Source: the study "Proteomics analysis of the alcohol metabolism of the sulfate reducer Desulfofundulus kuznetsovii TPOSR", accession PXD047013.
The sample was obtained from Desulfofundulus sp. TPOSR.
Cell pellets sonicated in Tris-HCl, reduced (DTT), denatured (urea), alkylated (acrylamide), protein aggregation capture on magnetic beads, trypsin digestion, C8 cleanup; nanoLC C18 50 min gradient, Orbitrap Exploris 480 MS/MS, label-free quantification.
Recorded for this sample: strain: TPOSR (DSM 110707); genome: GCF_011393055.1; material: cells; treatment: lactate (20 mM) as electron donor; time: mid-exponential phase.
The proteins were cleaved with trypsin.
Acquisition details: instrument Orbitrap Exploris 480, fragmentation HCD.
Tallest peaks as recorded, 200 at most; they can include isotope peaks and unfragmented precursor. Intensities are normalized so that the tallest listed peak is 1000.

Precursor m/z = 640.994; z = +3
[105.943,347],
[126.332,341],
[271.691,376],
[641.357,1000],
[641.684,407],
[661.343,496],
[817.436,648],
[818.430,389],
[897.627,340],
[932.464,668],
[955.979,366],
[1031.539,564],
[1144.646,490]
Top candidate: GGDDTLFALVDGVVSFH(ox)R
Assignment confidence: 35%
Peak annotations: 661.343 y5, 817.436 y7, 932.464 y8, 1031.539 y9